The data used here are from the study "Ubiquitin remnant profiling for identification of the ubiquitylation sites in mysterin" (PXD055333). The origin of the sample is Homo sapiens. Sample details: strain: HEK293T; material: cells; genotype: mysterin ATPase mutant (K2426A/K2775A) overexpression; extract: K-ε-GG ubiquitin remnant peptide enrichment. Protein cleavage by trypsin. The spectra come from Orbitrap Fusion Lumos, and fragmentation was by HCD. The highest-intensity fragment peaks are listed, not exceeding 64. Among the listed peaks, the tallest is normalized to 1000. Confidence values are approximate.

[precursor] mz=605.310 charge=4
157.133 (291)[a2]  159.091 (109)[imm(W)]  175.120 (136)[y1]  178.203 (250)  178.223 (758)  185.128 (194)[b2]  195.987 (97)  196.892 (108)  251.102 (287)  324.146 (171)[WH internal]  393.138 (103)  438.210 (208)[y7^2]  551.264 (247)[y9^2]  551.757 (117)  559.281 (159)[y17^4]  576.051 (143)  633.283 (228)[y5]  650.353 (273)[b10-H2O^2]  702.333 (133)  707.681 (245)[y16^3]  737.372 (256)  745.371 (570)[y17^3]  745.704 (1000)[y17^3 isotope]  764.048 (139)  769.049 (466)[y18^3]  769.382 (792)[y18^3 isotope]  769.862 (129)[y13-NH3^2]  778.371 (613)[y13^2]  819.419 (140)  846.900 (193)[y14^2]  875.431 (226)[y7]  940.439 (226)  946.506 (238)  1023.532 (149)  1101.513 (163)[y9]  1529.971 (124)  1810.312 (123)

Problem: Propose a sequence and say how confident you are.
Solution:
* LALK[GG]WHPDKNPENKEEAER (0.99)